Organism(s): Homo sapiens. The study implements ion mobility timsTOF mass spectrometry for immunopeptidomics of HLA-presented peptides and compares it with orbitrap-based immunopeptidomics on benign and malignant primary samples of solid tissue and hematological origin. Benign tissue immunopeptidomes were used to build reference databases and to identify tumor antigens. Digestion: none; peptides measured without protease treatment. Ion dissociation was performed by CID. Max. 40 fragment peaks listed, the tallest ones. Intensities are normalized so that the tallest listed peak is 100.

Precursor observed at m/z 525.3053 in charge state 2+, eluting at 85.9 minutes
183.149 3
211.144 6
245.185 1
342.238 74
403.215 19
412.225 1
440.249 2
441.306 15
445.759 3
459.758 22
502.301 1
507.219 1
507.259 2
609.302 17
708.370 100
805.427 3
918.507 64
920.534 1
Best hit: VPPEWVPII
Certainty: 60%
Close rivals: AAFFTAVPIL - 35%
Observed mass: 1048.596 Da
Peak labels under the best match: int PI-CO (183.149), int PI (211.144), y(2) (245.185), y(3) (342.238), y(4) (441.306), b(5) (609.302), b(6) (708.370), b(7) (805.427), b(8) (918.507)